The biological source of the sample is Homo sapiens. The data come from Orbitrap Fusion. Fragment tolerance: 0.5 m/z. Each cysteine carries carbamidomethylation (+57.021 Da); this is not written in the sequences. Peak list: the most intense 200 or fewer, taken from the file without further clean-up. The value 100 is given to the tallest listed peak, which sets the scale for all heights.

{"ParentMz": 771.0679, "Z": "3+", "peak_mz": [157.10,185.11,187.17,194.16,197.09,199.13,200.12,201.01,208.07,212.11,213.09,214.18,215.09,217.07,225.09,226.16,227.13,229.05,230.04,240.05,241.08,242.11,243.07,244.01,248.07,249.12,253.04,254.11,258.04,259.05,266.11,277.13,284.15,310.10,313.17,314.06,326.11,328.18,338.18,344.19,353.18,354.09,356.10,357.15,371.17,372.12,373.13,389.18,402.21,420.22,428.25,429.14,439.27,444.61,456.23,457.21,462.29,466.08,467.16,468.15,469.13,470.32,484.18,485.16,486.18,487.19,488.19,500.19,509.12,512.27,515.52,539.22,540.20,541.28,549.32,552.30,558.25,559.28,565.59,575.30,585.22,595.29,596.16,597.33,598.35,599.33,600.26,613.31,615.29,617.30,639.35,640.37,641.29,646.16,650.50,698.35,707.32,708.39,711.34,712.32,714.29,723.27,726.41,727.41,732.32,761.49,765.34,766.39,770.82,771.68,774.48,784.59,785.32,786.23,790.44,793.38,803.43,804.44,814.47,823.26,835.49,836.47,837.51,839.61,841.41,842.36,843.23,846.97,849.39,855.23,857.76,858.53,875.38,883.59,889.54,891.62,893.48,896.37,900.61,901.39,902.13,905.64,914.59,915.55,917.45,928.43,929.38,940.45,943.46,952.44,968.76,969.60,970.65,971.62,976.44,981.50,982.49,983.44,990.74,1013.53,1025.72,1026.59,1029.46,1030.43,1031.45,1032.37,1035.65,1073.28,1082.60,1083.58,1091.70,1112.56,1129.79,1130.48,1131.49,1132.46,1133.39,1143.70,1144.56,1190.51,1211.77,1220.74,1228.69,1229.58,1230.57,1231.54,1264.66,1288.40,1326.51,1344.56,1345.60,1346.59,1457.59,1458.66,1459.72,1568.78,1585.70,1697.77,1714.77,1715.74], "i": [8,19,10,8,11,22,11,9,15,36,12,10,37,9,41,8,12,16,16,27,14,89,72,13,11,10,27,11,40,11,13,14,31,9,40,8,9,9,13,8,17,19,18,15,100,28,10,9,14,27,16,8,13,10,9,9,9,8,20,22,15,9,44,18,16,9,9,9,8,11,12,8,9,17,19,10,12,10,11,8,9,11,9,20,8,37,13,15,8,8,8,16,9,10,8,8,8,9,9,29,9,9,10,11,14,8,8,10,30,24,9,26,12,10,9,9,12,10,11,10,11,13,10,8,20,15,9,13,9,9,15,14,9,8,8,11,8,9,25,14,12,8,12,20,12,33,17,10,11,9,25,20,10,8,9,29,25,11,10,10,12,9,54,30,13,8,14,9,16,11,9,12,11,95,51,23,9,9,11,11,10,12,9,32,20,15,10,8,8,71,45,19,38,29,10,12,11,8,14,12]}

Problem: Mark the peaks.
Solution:
y2 +EK[Label:13C(6)15N(2)] 284.15
y3 +K[Label:13C(6)15N(2)] 420.22
y4 +E 549.32
y5 +Y 712.32
y6 +E 841.41
y7 +S 928.43
y8 +T 1029.46
y9 +T 1130.48
y10 +V 1229.58
y10 2+ 615.29
y11 +D 1344.56
y12 +L 1457.59
y13 +Q 1585.70
y13 2+ 793.38
y14 +E 1714.77
y15 2+ +I 914.59
y17 2+ +EI 1035.65
b2 +IQ 242.11
b3 +E 371.17
b4 +I 484.18
b5 +I 597.33
b6 +E 726.41
b9 +QLD 1082.60
y3-H2O 402.21
y11-H2O 1326.51
y14-NH3 1697.77
b2-NH3 225.09
b3-H2O 353.18
b3-NH3 354.09
b6-H2O 708.39
a6 698.35
p-H2O 3+ 765.34
b3 M+1 372.12
b4 M+1 485.16
b5 M+1 598.35
y7 M+1 929.38
y8 M+1 1030.43
b9 M+1 1083.58
y9 M+1 1131.49
y10 M+1 1230.57
y11 M+1 1345.60
y12 M+1 1458.66
y14 M+1 1715.74

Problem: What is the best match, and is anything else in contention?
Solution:
- IQEIIEQLDVTTSEYEK[Label:13C(6)15N(2)]EK[Label:13C(6)15N(2)]: 99%

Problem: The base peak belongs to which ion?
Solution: The signal at m/z 371.17 corresponds to b3, namely the first 3 residues (IQE), charge 1+.

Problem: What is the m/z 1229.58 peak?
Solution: The identity of the m/z 1229.58 peak is y10: the last 10 residues (VTTSEYEKEK), charge 1+.

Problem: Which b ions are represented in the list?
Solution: b2, b3, b4, b5, b6 and b9.